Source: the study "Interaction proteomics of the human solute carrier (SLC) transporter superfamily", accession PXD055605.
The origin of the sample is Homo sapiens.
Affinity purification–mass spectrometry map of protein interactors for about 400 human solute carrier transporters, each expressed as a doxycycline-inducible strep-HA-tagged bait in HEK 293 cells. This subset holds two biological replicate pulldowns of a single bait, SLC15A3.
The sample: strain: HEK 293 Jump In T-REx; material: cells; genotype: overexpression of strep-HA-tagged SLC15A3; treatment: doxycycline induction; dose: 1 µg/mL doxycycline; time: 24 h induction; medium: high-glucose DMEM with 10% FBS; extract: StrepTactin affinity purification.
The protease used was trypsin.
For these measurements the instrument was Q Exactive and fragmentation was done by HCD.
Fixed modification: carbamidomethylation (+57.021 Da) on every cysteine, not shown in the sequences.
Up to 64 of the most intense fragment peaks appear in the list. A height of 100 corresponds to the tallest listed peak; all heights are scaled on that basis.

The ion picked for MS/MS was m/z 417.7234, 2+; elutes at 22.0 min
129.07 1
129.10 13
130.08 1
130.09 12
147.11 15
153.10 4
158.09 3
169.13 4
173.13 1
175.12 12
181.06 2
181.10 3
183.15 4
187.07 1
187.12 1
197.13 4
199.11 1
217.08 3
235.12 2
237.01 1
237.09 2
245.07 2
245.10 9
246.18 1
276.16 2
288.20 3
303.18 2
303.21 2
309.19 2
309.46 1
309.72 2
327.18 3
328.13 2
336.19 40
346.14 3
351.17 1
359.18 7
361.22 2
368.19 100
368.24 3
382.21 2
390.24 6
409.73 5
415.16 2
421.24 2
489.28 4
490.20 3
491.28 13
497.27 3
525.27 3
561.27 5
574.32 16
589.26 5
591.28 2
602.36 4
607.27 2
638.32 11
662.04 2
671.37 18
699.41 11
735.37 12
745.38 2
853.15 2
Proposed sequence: VPM(ox)TSGVK, high
Calculated mass: 833.4317 Da | Mass error: +0.7 ppm | Matched intensity: 74% | Cleavages seen: 7 of 7 | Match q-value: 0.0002 | From protein: Sarcoplasmic/endoplasmic reticulum calcium ATPase 2 (ATP2A2, P16615) | Position in protein: 534-541 | Species: Homo sapiens | Precursor neutral mass: 833.432 Da
Ions assigned: y7^2 368.19; y7-CH4SO^2 336.19; y7-CH4SO 671.37; y6-CH4SO 574.32; y1 147.11; y5 491.28; y1-H2O 129.10; y1-NH3 130.09; y7 735.37; y6 638.32; internal PM(ox) 245.10; y7-H2O^2 359.18; y4 390.24; b6 589.26; a6 561.27; a2 169.13; b2 197.13; b6-CH4SO 525.27; internal PM(ox)T 346.14; internal PM(ox)TSG 490.20; y3 303.21; internal PM(ox)T-H2O 328.13; y2 246.18